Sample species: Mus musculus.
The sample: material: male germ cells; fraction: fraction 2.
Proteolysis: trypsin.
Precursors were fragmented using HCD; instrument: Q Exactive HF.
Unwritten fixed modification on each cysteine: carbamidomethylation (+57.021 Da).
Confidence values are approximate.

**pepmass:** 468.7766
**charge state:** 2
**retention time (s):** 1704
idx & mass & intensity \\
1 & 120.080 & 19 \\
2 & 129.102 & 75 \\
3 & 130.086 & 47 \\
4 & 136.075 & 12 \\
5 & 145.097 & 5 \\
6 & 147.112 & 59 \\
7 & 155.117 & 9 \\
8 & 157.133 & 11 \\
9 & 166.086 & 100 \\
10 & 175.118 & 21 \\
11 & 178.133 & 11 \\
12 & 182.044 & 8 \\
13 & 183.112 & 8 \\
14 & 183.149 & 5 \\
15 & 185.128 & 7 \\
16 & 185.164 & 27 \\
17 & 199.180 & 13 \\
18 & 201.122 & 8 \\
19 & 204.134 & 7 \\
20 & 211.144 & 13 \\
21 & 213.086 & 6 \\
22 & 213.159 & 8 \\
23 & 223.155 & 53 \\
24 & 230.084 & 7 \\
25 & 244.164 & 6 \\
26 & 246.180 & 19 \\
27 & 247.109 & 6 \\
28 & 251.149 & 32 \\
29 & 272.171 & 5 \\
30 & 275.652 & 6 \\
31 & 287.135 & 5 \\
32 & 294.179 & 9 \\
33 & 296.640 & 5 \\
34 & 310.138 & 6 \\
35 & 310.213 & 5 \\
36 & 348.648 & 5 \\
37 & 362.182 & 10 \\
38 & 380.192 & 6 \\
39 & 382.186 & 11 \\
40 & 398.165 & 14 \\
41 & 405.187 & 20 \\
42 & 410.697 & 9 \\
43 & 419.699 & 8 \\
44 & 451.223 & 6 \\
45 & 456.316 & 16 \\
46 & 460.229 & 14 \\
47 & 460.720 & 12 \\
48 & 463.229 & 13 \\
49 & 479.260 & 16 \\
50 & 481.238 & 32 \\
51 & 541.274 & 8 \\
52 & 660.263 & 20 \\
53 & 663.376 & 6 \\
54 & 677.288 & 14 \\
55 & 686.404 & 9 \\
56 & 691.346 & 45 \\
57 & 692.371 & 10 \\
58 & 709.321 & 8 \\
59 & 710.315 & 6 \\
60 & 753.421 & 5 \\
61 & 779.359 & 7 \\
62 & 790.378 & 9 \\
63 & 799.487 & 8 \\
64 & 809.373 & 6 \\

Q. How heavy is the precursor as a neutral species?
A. Computed: 935.539 Da. Method: (m/z − 1.00728) × 2.

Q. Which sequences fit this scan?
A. HIETPLVK (confidence 0.99)

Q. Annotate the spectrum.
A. 147.112: y1 | 246.180: y2 | 456.316: y4 | 686.404: y6 | 799.487: y7 | 251.149: b2 | 380.192: b3 | 481.238: b4 | 129.102: y1-H2O | 130.086: y1-NH3 | 362.182: b3-H2O | 463.229: b4-H2O | 223.155: a2 | 310.213: internal-PLV

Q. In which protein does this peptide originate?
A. Phosphatidate phosphatase LPIN2 (Lpin2, Q99PI5), residues 117 to 124.

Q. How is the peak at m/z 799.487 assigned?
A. The identity of the m/z 799.487 peak is y7: the last 7 residues (IETPLVK), charge 1+.